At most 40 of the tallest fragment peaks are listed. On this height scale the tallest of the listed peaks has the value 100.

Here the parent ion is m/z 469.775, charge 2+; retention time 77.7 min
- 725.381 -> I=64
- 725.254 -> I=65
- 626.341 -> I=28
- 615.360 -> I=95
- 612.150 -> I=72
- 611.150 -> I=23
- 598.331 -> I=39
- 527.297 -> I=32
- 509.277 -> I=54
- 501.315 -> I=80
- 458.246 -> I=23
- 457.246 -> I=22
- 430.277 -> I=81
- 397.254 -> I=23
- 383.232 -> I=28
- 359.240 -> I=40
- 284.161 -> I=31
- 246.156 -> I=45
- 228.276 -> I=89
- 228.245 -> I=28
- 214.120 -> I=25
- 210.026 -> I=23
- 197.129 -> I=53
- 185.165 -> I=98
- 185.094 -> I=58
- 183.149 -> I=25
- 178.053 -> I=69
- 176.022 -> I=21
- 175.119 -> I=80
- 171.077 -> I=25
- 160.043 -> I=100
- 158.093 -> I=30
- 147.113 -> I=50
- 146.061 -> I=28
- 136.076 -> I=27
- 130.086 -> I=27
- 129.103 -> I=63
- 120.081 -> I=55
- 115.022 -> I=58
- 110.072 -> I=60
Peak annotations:
y1 +R	175.119
y2 +A	246.156
y3 +I	359.240
y4 +A	430.277
y5 +A	501.315
y6 +N	615.360
b5	509.277
y1-NH3	158.093
y6-NH3	598.331
a2	197.129
Putative peptide: [Gln->pyro-Glu]-QLVNAAIAR
Assignment confidence: very strong, 99%
Not ruled out: none
Molecular formula: C41H71N13O12
Calculated monoisotopic mass: 937.5345 Da
Matched intensity: 31%
Bonds covered: 6 of 8
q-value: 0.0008
Measured neutral mass: 937.535 Da
Order not shown by the fragments: Q1-V3

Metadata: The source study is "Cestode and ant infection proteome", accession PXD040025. Source species: Temnothorax nylanderi. Enzyme: trypsin. Spectra were recorded on Q Exactive HF using HCD fragmentation.